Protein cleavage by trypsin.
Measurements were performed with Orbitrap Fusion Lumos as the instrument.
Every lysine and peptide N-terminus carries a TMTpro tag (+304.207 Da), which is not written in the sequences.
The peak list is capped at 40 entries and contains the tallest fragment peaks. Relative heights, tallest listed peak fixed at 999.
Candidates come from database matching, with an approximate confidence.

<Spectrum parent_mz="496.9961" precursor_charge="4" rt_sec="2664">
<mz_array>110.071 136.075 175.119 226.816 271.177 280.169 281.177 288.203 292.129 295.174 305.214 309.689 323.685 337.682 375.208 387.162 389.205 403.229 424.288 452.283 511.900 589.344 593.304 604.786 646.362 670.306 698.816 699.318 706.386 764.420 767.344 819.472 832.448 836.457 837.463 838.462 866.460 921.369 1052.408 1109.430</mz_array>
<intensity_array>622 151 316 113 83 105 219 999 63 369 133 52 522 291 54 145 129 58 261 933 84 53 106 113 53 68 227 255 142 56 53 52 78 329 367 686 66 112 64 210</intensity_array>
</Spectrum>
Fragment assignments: 175.119 is y1 +R, 288.203 is y2 +I, 403.229 is y3 +D, 280.169 is y4 2+ +R, 337.682 is y5 2+ +D, 604.786 is y9 2+, 670.306 is y10 2+ +M, 698.816 is y11 2+ +G, 767.344 is y12 2+ +H, 511.900 is y12 3+, 452.283 is b1 +F, 589.344 is b2 +H, 295.174 is b2 2+, 646.362 is b3 +G, 323.685 is b3 2+, 389.205 is b4 2+ +M, 271.177 is y2-NH3, 424.288 is a1, 292.129 is internal YQ, 387.162 is internal DDR, 110.071 is immonium H, 136.075 is immonium Y, 305.214 is cleaved tag, 699.318 is y11 2+ 13C
Candidate peptides:
* FHGMYQQDDRDIR: firm
Precursor error: +0.4 ppm; Share of listed intensity explained: 69%; Bonds covered: 9 of 12